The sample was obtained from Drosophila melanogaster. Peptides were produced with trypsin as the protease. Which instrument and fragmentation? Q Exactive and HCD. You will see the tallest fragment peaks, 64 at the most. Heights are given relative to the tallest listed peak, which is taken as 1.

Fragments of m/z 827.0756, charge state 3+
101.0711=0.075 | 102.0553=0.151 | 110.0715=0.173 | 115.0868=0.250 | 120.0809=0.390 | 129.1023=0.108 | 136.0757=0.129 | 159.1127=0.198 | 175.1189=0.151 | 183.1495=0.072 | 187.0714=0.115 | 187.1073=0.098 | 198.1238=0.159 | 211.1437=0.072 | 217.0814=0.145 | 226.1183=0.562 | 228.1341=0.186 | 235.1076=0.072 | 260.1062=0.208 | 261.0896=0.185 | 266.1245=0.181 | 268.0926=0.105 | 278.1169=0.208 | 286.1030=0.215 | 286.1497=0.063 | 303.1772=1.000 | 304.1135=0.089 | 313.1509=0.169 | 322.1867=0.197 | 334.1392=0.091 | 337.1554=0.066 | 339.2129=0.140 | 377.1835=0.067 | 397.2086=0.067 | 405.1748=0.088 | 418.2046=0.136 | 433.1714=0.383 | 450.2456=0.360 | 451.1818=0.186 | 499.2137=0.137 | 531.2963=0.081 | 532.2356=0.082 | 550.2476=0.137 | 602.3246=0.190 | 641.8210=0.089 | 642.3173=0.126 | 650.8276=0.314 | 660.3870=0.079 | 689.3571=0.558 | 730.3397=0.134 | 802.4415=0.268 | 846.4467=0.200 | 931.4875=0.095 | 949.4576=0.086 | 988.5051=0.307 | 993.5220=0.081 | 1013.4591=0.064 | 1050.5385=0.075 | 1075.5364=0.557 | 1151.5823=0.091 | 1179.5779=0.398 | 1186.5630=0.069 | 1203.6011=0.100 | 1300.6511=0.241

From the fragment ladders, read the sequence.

Precursor record: m/z 827.0756 | charge 3+ | neutral mass 2478.205 Da.

Beginning at water plus a proton (19.018), read the y ions from the C-terminus:
y1 175.1189: +156.1011 = R
y2 303.1772: +128.0583 = Q
y3 418.2046: +115.0274 = D
y5 602.3246: +184.1200 = a gap that could be A + L/I
y6 689.3571: +87.0325 = S
y7 802.4415: +113.0844 = L/I
y8 931.4875: +129.0460 = E
y9 988.5051: +57.0176 = G
y10 1075.5364: +87.0313 = S
y11 1203.6011: +128.0647 = Q
y12 1300.6511: +97.0500 = P
What remains between the final y ion and the whole peptide (MH+)? 1178.56 = a stretch that the mass alone does not identify

Start at 1.007 (a proton) and follow the b series from the N-terminus:
b? 322.1867: +321.1794 = a stretch that the mass alone does not identify
b? 450.2456: +128.0589 = Q
b? 660.3870: +210.1414 = a gap that could be L/I + P
b? 846.4467: +186.0597 = a gap that could be W, or A + D, or E + G
b? 993.5220: +147.0753 = F
b? 1050.5385: +57.0165 = G
b? 1179.5779: +129.0394 = E

That gives [gap 321.1794]Q[gap 210.1414][gap 186.0597]FGEPQSGELS[gap 184.1200]DQR; these steps do not settle the rest. L = Leu or Ile.

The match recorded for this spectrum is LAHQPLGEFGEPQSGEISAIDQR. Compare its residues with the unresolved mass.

321.1794 Da is LAH, whose residues add up to 321.180.
210.1414 Da is PL, whose residues add up to 210.137.
186.0597 Da is GE, whose residues add up to 186.064.
184.1200 Da is AI, whose residues add up to 184.121.
Total: 2478.214 Da calculated, 2478.205 Da from the precursor.

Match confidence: 0.99
Fragment ions: 303.1772 y2; 226.1183 int. QP; 689.3571 y6; 1075.5364 y10; 1179.5779 b11; 120.0809 F immonium; 450.2456 b4; 650.8276 y12^2+; 988.5051 y9; 802.4415 y7; 1300.6511 y12; 846.4467 b8; 322.1867 b3; 602.3246 y5; 266.1245 int. HQ; 110.0715 H immonium; 313.1509 int. PQS; 198.1238 int. QP-CO; 175.1189 y1; 102.0553 E immonium; 499.2137 int. PQSGE; 418.2046 y3; 642.3173 y12-NH3^2+; 187.0714 int. GE; 1203.6011 y11; 931.4875 y8; 1151.5823 a11; 334.1392 int. GEF; 641.8210 y12-H2O^2+; 993.5220 b9; 660.3870 b6; 101.0711 Q immonium; 1050.5385 b10; 211.1437 int. PL; 183.1495 int. PL-CO; 1186.5630 y11-NH3; 397.2086 int. PLGE; 286.1497 y2-NH3